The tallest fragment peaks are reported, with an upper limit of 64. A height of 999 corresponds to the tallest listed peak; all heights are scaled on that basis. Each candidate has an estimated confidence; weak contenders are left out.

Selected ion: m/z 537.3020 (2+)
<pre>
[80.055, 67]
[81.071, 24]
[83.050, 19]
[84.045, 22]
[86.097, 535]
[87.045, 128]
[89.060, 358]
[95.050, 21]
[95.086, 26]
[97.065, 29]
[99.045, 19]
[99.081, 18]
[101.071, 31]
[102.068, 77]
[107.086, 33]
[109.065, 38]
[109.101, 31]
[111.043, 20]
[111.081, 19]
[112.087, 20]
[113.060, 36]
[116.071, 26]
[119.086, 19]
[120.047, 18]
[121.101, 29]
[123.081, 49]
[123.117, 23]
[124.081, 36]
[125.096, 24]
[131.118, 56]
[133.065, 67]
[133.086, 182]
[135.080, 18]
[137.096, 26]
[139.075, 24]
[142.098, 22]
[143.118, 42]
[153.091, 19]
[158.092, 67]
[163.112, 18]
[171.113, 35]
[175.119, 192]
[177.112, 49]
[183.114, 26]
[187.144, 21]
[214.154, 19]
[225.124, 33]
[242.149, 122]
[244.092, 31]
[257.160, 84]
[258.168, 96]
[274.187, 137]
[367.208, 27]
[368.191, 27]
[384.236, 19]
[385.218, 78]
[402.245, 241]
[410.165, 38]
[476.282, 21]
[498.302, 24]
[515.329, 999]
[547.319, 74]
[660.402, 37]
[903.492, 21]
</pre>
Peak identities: immonium Q-17 84.045, immonium L/I 86.097, immonium Q 101.071, immonium R-17 112.087, a2 143.118, y1-17 158.092, b2 171.113, y1 175.119, y4 476.282, y5 547.319, y6 660.402, y8 903.492
Rank 1: VADQIATLSR
P(correct): 0.98
Mods: none
Formula: C45H80N14O16
Precursor error: +1.7 ppm
Bonds covered: 5 of 9
Protein match: 3-methyl-2-oxobutanoate hydroxymethyltransferase (panB, A0R087)
Protein positions: 144-153
Order taken from the database: V1-A2, D3-Q4, T7-S9

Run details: The sample is from Mycolicibacterium smegmatis MC2 155. Recorded for this sample: strain: MC2155; treatment: anti-FLAG co-immunoprecipitation. Proteins were subjected to digestion with trypsin. Note that the instrument was Q Exactive.